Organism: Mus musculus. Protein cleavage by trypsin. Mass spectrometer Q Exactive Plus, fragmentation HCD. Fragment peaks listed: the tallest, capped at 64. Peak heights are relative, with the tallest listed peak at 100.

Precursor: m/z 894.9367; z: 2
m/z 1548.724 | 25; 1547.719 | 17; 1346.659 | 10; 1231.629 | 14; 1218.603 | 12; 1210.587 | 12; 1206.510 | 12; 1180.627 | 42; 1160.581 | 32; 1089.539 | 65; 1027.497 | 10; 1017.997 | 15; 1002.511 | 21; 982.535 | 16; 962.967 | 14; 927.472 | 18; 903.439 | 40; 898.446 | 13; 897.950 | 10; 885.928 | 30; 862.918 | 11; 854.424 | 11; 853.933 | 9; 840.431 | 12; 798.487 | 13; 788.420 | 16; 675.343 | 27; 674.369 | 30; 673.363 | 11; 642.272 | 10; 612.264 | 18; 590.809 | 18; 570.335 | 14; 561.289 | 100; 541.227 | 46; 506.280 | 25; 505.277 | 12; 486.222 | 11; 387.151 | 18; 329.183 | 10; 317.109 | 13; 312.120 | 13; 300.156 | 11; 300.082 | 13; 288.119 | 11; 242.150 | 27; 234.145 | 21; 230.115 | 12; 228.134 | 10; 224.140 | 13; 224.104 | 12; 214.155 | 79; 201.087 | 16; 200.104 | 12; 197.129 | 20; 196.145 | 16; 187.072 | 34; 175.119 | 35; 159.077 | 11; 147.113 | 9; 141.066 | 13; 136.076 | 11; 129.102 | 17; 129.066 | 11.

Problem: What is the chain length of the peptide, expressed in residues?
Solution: Residues: 17.

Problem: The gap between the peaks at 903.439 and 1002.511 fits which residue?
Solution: Measured gap 99.072 versus residue mass 99.068: a match to valine (V).

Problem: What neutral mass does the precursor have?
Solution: M = (m/z − 1.00728) × 2 = 1787.859 Da.

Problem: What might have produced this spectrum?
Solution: QLSNDAASVDLNPTESK - near certain, 99%

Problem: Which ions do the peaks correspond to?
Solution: 561.289 -> y5 | 214.155 -> a2 | 1089.539 -> y10 | 541.227 -> b5-17 | 903.439 -> y8 | 187.072 -> int(DA) | 1160.581 -> y11 | 885.928 -> prec-18^2 | 242.150 -> b2 | 1548.724 -> y15 iso1 | 234.145 -> y2 | 1002.511 -> y9 | 612.264 -> b6-17 | 1547.719 -> y15 | 129.102 -> y1-18 | 788.420 -> y7 | 1231.629 -> y12 | 224.140 -> b2-18 | 141.066 -> int(AS-18) | 317.109 -> int(SND) | 230.115 -> int(AAS) | 159.077 -> int(AS) | 1346.659 -> y13 | 329.183 -> b3 | 228.134 -> int(LN) | 147.113 -> y1

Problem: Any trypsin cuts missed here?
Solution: There are none.

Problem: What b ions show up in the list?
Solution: b2 and b3.

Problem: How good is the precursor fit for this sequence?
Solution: The calculated value is m/z 894.9341, and the resulting error is +2.9 ppm.

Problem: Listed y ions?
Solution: y1, y2, y5, y7, y8, y9, y10, y11, y12, y13 and y15.